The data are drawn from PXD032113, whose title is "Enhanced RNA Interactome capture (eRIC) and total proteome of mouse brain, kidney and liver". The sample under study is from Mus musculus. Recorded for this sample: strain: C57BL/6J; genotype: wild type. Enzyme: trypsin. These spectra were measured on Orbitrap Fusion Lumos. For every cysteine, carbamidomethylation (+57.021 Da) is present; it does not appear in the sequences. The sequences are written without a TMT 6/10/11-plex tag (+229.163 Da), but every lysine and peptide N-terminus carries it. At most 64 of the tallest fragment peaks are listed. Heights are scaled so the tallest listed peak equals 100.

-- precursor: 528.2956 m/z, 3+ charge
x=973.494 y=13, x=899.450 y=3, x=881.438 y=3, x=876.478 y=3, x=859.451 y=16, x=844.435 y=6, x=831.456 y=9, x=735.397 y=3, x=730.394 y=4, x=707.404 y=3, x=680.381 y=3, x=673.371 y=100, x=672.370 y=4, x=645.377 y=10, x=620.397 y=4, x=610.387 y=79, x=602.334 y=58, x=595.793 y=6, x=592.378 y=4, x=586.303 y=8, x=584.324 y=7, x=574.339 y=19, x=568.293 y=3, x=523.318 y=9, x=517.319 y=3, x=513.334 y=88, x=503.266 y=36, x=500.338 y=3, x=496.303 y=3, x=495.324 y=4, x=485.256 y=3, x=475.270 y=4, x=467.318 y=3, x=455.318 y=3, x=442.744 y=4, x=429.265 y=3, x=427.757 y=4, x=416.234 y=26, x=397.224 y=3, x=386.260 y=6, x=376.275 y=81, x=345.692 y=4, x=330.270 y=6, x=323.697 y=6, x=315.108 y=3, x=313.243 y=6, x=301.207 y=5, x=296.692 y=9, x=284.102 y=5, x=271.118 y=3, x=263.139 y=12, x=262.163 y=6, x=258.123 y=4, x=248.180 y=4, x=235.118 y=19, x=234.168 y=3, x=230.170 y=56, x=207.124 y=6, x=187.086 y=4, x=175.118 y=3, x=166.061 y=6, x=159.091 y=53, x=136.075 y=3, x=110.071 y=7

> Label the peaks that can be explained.
mz,ion
376.275,y1
513.334,y2
610.387,y3
584.324,y8++
301.207,b1
416.234,b2
503.266,b3
602.334,b4
673.371,b5
859.451,b6
973.494,b7
495.324,y2-H2O
496.303,y2-NH3
592.378,y3-H2O
707.404,y4-NH3
485.256,b3-H2O
595.793,b9-NH3++
475.270,a3
574.339,a4
645.377,a5
831.456,a6
207.124,internal-PH-CO
235.118,internal-PH
258.123,internal-AW
110.071,H immonium
159.091,W immonium
230.170,tag ion

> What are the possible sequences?
ADSVAWNPHK (confidence 99%)